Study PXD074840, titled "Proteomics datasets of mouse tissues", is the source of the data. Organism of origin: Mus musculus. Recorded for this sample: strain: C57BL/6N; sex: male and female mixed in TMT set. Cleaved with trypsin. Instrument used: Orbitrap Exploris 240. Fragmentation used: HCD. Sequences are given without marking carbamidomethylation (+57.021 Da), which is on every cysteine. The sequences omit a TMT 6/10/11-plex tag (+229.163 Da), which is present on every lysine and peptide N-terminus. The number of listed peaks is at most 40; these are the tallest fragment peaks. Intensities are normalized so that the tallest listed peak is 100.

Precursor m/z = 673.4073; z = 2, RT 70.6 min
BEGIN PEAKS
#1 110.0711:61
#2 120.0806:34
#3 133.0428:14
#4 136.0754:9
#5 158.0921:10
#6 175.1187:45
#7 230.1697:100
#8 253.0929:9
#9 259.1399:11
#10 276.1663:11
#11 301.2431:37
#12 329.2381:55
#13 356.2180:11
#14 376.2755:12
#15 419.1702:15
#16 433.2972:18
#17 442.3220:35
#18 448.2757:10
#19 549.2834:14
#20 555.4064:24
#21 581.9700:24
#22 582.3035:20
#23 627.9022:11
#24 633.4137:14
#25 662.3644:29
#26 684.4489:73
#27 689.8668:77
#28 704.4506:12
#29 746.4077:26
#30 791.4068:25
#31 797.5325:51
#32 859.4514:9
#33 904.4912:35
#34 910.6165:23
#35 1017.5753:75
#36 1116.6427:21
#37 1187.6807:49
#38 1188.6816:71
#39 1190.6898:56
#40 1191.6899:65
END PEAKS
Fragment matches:
133.0428: imm. C(cam)
158.0921: y1-NH3
175.1187: y1
230.1697: tag ion
259.1399: y2-NH3
276.1663: y2
301.2431: a1
329.2381: b1
356.2180: int(LIE)
419.1702: y3-NH3
442.3220: b2
549.2834: y4
555.4064: b3
662.3644: y5
684.4489: b4
791.4068: y6
797.5325: b5
904.4912: y7
910.6165: b6
1017.5753: y8
Best candidate: VLIEILCTR (confident, 99%)
Modified residues: only the fixed ones
Matched intensity: 53%
Source protein: Annexin A7 (Anxa7, Q07076)
Protein positions: 254-262
Protein's organism: Mus musculus
Neutral mass: 1344.800 Da